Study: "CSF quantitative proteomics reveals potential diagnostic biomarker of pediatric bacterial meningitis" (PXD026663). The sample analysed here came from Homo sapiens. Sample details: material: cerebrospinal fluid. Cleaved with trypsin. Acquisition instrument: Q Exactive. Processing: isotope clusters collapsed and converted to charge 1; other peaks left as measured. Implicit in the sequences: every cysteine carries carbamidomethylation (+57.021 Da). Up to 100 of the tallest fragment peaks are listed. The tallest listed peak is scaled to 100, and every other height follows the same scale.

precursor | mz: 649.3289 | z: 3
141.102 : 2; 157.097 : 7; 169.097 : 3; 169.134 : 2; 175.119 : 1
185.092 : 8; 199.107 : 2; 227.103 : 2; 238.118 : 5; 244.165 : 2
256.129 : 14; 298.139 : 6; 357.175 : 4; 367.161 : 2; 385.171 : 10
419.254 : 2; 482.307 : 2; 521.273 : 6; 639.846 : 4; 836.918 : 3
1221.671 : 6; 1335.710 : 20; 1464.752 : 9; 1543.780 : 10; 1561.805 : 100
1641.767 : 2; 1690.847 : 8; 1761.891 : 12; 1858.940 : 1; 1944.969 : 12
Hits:
#1 SPAEPEGGPASEGAARPLPR (confidence 99%)
Modifications: none
Error: -0.2 ppm
Matched intensity: 88%
Order not shown by the fragments: P9-E12, G13-R16, P17-P19
What each peak is: 141.10: internal-PA-CO, 157.10: a2, 169.10: internal-PA, 175.12: y1, 185.09: b2, 199.11: internal-EP-CO, 227.10: internal-EP, 238.12: b3-H2O, 256.13: b3, 298.14: internal-PAE, 357.18: a4, 367.16: b4-H2O, 385.17: b4, 419.25: y8++, 482.31: y4, 639.85: y13++, 836.92: y17-H2O++, 1221.67: y12, 1335.71: y14, 1464.75: y15, 1561.81: y16, 1690.85: y17, 1761.89: y18, 1858.94: y19